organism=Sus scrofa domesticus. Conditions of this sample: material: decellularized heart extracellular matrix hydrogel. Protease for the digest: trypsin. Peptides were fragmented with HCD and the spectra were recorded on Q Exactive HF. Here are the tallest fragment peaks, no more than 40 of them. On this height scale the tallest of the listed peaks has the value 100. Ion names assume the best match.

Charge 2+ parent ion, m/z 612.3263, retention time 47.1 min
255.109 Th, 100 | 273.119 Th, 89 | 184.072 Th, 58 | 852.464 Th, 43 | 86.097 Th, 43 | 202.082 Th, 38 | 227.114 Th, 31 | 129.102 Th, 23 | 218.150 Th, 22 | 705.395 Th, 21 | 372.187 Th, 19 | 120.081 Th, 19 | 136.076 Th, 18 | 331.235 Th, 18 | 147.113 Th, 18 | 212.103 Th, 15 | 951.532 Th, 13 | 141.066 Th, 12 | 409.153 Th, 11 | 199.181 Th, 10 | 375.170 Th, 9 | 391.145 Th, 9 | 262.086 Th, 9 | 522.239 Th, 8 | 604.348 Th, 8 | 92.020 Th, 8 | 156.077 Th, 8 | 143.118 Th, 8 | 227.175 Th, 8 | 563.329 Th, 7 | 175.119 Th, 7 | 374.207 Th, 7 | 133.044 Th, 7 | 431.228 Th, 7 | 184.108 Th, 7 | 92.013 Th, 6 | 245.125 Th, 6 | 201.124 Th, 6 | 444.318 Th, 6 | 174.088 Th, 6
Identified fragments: 86.097: imm L/I; 120.081: imm F; 129.102: y1-H2O; 133.044: imm C(cam); 147.113: y1; 174.088: a2; 184.072: b2-H2O; 199.181: int IL-CO; 201.124: y2-NH3; 202.082: b2; 218.150: y2; 227.175: int IL; 245.125: a3; 255.109: b3-H2O; 262.086: int TC[Carbamidomethyl]; 273.119: b3; 331.235: y3; 372.187: b4; 375.170: int TC[Carbamidomethyl]I; 391.145: int FTC[Carbamidomethyl]-H2O; 409.153: int FTC[Carbamidomethyl]; 444.318: y4; 522.239: int FTC[Carbamidomethyl]I; 604.348: y5; 705.395: y6; 852.464: y7; 951.532: y8
Leading candidate: [Carbamyl]-GTAVFTC[Carbamidomethyl]ILAK
Match probability: 90%
Modifications: carbamylation on the N-terminus and carbamidomethylation on C7
Chemical formula: C54H90N14O16S
Theoretical neutral mass: 1222.6380 Da
Mass error: +0.0 ppm
Matched intensity: 82%
Cleavages seen: 9 of 10
Neutral mass: 1222.638 Da